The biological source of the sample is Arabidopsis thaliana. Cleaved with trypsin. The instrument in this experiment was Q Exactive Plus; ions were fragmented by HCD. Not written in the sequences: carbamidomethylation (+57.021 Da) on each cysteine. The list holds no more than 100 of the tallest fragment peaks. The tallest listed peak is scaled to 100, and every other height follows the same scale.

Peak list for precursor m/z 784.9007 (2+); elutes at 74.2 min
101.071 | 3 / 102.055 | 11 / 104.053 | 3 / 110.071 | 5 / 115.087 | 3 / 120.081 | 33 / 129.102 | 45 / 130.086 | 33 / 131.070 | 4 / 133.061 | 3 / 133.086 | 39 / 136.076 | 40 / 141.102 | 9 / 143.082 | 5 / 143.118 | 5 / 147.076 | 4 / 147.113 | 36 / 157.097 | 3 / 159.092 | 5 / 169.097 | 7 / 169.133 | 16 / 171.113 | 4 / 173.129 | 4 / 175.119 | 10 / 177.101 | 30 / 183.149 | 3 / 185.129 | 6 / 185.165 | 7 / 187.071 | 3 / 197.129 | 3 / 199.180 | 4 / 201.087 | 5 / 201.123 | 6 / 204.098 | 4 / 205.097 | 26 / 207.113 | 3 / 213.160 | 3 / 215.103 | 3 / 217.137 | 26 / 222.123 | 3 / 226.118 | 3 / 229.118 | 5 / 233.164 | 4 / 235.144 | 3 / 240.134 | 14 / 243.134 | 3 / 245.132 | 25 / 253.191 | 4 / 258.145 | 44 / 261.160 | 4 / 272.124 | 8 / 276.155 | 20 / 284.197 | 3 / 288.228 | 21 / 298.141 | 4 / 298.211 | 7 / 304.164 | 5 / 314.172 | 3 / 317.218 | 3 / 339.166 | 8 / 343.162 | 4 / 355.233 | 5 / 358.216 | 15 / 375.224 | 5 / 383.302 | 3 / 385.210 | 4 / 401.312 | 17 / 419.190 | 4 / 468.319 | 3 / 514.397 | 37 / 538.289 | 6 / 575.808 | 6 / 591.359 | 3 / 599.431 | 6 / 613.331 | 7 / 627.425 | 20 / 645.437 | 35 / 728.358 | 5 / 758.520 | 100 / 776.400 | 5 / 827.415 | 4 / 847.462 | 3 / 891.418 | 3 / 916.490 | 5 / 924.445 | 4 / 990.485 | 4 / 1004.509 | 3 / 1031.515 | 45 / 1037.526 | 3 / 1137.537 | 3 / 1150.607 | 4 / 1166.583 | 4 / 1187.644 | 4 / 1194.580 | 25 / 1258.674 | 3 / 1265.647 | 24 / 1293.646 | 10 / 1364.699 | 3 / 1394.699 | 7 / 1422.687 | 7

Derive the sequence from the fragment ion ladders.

Taking the precursor at m/z 784.9007 with its charge of 2+, we get a neutral mass of 1567.787 Da.

The y ladder begins at 19.018 (water plus a proton) and is read from the C-terminus:
y1 147.113: +128.095 = K
y2 276.155: +129.042 = E
y3 375.224: +99.069 = V
y4 538.289: +163.065 = Y
y? 924.445: +386.156 = a gap, not read here
y? 1037.526: +113.081 = L/I
y? 1150.607: +113.081 = L/I
y? 1265.647: +115.040 = D
y? 1364.699: +99.052 = V
Beyond the last y ion, up to the whole peptide (MH+): 204.10 = maybe F + G; order not shown

b fragments, read from the N-terminus, starting with one proton (1.007):
b2 205.097: +204.090 = maybe F + G; order not shown
b3 304.164: +99.067 = V
b4 419.190: +115.026 = D
b? 916.490: +497.300 = a gap, not read here
b? 1031.515: +115.025 = D
b? 1194.580: +163.065 = Y
b? 1293.646: +99.066 = V
b? 1422.687: +129.041 = E
What remains between the final b ion and the whole peptide (MH+, less water)? 128.10 = K

Given the precursor mass, the b ion at 916.490 and the y ion at 924.445 break bonds that are 271.13 apart: maybe D + R; order not shown

That gives <gap 204.090>VDLL<gap 271.13>DYVEK; these steps do not settle the rest. Each L may be isoleucine.

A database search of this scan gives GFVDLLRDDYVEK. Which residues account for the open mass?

GF weighs 204.090, for the gap of 204.090.
RD weighs 271.128, for the gap of 271.13.
Calculated mass 1567.788 Da; observed 1567.787 Da.

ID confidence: 0.99
Ions assigned: 102.055 -> imm(E), 120.081 -> imm(F), 129.102 -> y1-H2O, 130.086 -> y1-NH3, 136.076 -> imm(Y), 147.113 -> y1, 177.101 -> a2, 205.097 -> b2, 258.145 -> y2-H2O, 276.155 -> y2, 304.164 -> b3, 375.224 -> y3, 419.190 -> b4, 538.289 -> y4, 575.808 -> y9 2+, 916.490 -> b8, 924.445 -> y7, 1031.515 -> b9, 1037.526 -> y8, 1150.607 -> y9, 1166.583 -> a10, 1194.580 -> b10, 1265.647 -> y10, 1293.646 -> b11, 1364.699 -> y11, 1394.699 -> a12, 1422.687 -> b12